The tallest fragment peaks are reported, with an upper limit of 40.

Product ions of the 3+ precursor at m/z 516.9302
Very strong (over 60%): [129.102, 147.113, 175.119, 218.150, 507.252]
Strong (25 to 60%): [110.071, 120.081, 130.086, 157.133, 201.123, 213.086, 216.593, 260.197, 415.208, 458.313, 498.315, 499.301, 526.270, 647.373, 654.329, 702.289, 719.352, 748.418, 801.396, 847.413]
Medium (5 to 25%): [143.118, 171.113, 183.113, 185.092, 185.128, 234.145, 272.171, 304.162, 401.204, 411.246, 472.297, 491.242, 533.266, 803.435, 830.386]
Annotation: 129.102 -> y1-H2O+ | 218.150 -> y2+ | 147.113 -> y1+ | 702.289 -> b6+ | 201.123 -> y2-NH3+ | 130.086 -> y1-NH3+ | 748.418 -> y7+ | 647.373 -> y6+ | 171.113 -> b1+ | 401.204 -> b3+ | 143.118 -> a1+
Candidate: (+42.01)-KETEGDVTSVKDAK
Posterior probability: 0.90
Not ruled out: none in contention
Modifications: acetylation on the N-terminus
Chemical formula: C64H109N17O27
Theoretical neutral mass: 1547.7679 Da
Precursor error: +0.6 ppm
Matched intensity: 34%

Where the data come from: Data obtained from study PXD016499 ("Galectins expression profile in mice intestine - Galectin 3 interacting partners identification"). Source species: Mus musculus. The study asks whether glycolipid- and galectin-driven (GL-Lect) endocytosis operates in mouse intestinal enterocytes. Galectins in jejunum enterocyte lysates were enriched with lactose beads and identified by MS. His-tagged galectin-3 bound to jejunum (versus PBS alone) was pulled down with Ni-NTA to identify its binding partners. Experimental condition: strain: C57BL/6; material: jejunum enterocytes. Digested with trypsin. The technique used to fragment the peptides was HCD.